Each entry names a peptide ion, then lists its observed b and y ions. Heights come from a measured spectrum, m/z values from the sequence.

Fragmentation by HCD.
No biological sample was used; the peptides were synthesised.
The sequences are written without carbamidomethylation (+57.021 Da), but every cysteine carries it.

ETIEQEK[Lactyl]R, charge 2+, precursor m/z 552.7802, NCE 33
1) 975.511 37 (y7+)
2) 874.463 399 (y6+)
3) 761.379 999 (y5+)
4) 632.336 683 (y4+)
5) 504.278 290 (y3+)
6) 488.259 17 (y7++)
7) 473.224 7 (b4+)
8) 437.735 31 (y6++)
9) 381.193 9 (y5++)
10) 375.235 268 (y2+)
11) 344.182 23 (b3+)
12) 316.672 13 (y4++)
13) 231.098 163 (b2+)
14) 175.119 308 (y1+)

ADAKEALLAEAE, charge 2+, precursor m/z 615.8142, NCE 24
1) 1083.568 170 (b11+)
2) 1012.531 559 (b10+)
3) 883.488 549 (b9+)
4) 812.451 639 (b8+)
5) 699.367 350 (b7+)
6) 645.345 40 (y6+)
7) 586.283 150 (b6+)
8) 542.288 160 (b11++)
9) 532.261 110 (y5+)
10) 515.246 50 (b5+)
11) 506.769 649 (b10++)
12) 442.248 380 (b9++)
13) 419.177 280 (y4+)
14) 406.729 140 (b8++)
15) 348.140 170 (y3+)
16) 258.108 40 (b3+)
17) 219.098 999 (y2+)
18) 187.071 70 (b2+)
19) 148.060 430 (y1+)

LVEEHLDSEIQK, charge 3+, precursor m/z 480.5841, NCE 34
1) 1052.490 139 (b9+)
2) 969.500 99 (y8+)
3) 832.441 538 (y7+)
4) 719.357 474 (y6+)
5) 663.830 235 (y11++)
6) 614.296 240 (y10++)
7) 608.304 138 (b5+)
8) 604.330 247 (y5+)
9) 549.775 112 (y9++)
10) 485.254 552 (y8++)
11) 471.245 53 (b4+)
12) 388.255 147 (y3+)
13) 275.171 843 (y2+)
14) 259.153 153 (y4++)
15) 213.160 303 (b2+)
16) 147.113 999 (y1+)

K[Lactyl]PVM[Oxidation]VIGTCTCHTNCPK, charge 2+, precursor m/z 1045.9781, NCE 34
1) 298.176 999 (b2+)
2) 244.166 135 (y2+)
3) 147.113 312 (y1+)

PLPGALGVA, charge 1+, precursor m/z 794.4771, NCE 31
1) 705.429 140 (b8+)
2) 697.424 60 (y8+)
3) 606.361 130 (b7+)
4) 584.340 999 (y7+)
5) 549.340 160 (b6+)
6) 436.255 190 (b5+)
7) 365.218 60 (b4+)
8) 359.229 50 (y4+)
9) 211.144 100 (b2+)

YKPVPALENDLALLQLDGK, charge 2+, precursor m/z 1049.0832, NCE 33
1) 1806.001 106 (y17+)
2) 1708.948 74 (y16+)
3) 1609.880 999 (y15+)
4) 1537.862 71 (b14+)
5) 1512.827 123 (y14+)
6) 1441.790 205 (y13+)
7) 1424.778 109 (b13+)
8) 1328.706 288 (y12+)
9) 1311.694 181 (b12+)
10) 1199.663 282 (y11+)
11) 1085.620 152 (y10+)
12) 970.593 306 (y9+)
13) 967.552 64 (y18++)
14) 857.509 349 (y8+)
15) 805.443 823 (y15++)
16) 786.472 328 (y7+)
17) 673.388 355 (y6+)
18) 656.351 56 (b12++)
19) 560.304 300 (y5+)
20) 488.287 82 (b4+)
21) 432.245 341 (y4+)
22) 389.218 110 (b3+)
23) 319.161 306 (y3+)
24) 292.166 344 (b2+)
25) 204.134 478 (y2+)
26) 147.113 170 (y1+)

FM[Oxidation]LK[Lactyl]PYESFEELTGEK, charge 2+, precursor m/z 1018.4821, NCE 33
1) 1741.853 44 (y14+)
2) 1628.769 57 (y13+)
3) 1428.653 785 (y12+)
4) 1331.600 62 (y11+)
5) 1168.537 95 (y10+)
6) 1039.494 131 (y9+)
7) 997.470 18 (b7+)
8) 952.462 50 (y8+)
9) 814.888 35 (y13++)
10) 805.394 70 (y7+)
11) 714.830 18 (y12++)
12) 676.351 132 (y6+)
13) 608.311 52 (b4+)
14) 547.309 112 (y5+)
15) 434.225 109 (y4+)
16) 408.195 409 (b3+)
17) 333.177 73 (y3+)
18) 295.111 999 (b2+)
19) 147.113 64 (y1+)

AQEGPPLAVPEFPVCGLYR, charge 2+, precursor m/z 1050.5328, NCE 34
1) 1432.747 490 (b14+)
2) 1333.679 924 (b13+)
3) 508.288 62 (y4+)
4) 451.266 63 (y3+)
5) 338.182 46 (y2+)
6) 329.146 286 (b3+)
7) 200.103 97 (b2+)
8) 175.119 999 (y1+)

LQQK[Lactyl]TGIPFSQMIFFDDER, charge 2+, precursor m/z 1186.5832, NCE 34
1) 1802.842 94 (y15+)
2) 1701.794 88 (y14+)
3) 1531.689 898 (y12+)
4) 1072.477 95 (y8+)
5) 941.436 83 (y7+)
6) 828.352 385 (y6+)
7) 766.348 57 (y12++)
8) 728.394 70 (b6+)
9) 681.284 133 (y5+)
10) 570.325 102 (b4+)
11) 534.215 143 (y4+)
12) 419.188 352 (y3+)
13) 370.208 289 (b3+)
14) 304.162 999 (y2+)
15) 242.150 516 (b2+)
16) 175.119 473 (y1+)

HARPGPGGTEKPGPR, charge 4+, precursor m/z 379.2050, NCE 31
1) 1052.548 20 (y11+)
2) 995.527 10 (y10+)
3) 960.465 20 (b10+)
4) 898.474 130 (y9+)
5) 841.453 40 (y8+)
6) 831.422 20 (b9+)
7) 784.431 30 (y7+)
8) 730.374 40 (b8+)
9) 683.383 50 (y6+)
10) 673.353 10 (b7+)
11) 575.304 50 (y12++)
12) 554.341 110 (y5+)
13) 526.778 170 (y11++)
14) 519.279 270 (b5+)
15) 498.267 200 (y10++)
16) 480.736 20 (b10++)
17) 462.257 10 (b4+)
18) 449.741 130 (y9++)
19) 426.246 999 (y4+)
20) 421.230 40 (y8++)
21) 416.215 40 (b9++)
22) 383.872 50 (y12+++)
23) 365.691 70 (b8++)
24) 365.204 450 (b3+)
25) 337.180 40 (b7++)
26) 332.514 40 (y10+++)
27) 329.193 190 (y3+)
28) 277.674 10 (y5++)
29) 272.172 50 (y2+)
30) 260.143 70 (b5++)
31) 231.632 20 (b4++)
32) 213.627 230 (y4++)
33) 209.103 20 (b2+)
34) 183.106 50 (b3++)
35) 175.119 50 (y1+)

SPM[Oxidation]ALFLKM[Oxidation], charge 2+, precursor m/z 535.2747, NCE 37
1) 885.457 130 (y7+)
2) 776.401 40 (b7+)
3) 738.422 280 (y6+)
4) 667.385 230 (y5+)
5) 663.317 120 (b6+)
6) 554.301 340 (y4+)
7) 516.249 200 (b5+)
8) 491.759 330 (y8++)
9) 443.232 30 (y7++)
10) 407.232 350 (y3+)
11) 403.165 340 (b4+)
12) 332.127 130 (b3+)
13) 294.148 799 (y2+)
14) 185.092 200 (b2+)
15) 166.053 999 (y1+)

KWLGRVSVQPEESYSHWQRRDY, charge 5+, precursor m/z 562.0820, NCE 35
1) 1054.616 33 (b9+)
2) 876.890 326 (y13++)
3) 828.363 217 (y12++)
4) 827.489 33 (b7+)
5) 763.842 901 (y11++)
6) 740.457 141 (b6+)
7) 705.380 22 (b12++)
8) 699.321 695 (y10++)
9) 655.805 282 (y9++)
10) 640.859 65 (b11++)
11) 584.929 141 (y13+++)
12) 576.338 54 (b10++)
13) 574.273 478 (y8++)
14) 530.757 152 (y7++)
15) 527.811 999 (b9++)
16) 466.550 54 (y10+++)
17) 463.782 923 (b8++)
18) 462.228 65 (y6++)
19) 453.209 43 (y3+)
20) 437.539 43 (y9+++)
21) 428.266 33 (b3+)
22) 414.248 315 (b7++)
23) 383.185 33 (y8+++)
24) 370.732 43 (b6++)
25) 354.174 33 (y7+++)
26) 352.210 33 (b9+++)
27) 321.198 22 (b5++)
28) 315.182 54 (b2+)
29) 182.081 174 (y1+)